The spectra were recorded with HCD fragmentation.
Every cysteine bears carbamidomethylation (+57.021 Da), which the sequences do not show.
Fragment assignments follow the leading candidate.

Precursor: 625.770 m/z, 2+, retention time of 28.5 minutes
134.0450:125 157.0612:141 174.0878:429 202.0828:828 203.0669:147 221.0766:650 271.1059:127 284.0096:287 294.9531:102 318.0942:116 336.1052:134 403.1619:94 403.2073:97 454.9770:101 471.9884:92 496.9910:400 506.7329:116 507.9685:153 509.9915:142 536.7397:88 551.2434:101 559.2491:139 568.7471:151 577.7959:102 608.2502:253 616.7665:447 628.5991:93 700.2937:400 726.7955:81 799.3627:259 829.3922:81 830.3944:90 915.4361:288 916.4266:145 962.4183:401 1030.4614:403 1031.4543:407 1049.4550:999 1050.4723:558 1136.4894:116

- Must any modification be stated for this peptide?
  Yes, this peptide carries deamidation on N12.

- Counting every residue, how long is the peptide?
  A total of 12 residues.

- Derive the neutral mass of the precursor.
  1249.525 Da, calculated as (m/z − 1.00728) × 2.

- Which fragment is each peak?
  134.0450 [y1], 174.0878 [a2], 202.0828 [b2], 203.0669 [y2-18], 221.0766 [y2], 271.1059 [b3-18], 318.0942 [y3-18], 336.1052 [y3], 506.7329 [b10-18^2+], 551.2434 [b5], 559.2491 [b11^2+], 568.7471 [y11^2+], 616.7665 [prec-18^2+], 700.2937 [y7], 799.3627 [y8], 915.4361 [b9], 962.4183 [y9], 1030.4614 [b10], 1031.4543 [y10-18], 1049.4550 [y10], 1136.4894 [y11]

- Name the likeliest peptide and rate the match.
  1. NSSYVHGGLDSN(deam), near certain, 99%

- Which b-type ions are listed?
  b2, b5, b9, b10 and b11.

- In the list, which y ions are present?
  y1, y2, y3, y7, y8, y9, y10 and y11.

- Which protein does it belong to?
  Ras GTPase-activating protein-binding protein 1 (G3BP1, Q13283), residues 37 to 48.

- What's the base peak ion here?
  The ion at m/z 1049.4550 is y10, corresponding to the last 10 residues (SYVHGGLDSN), charge 1+.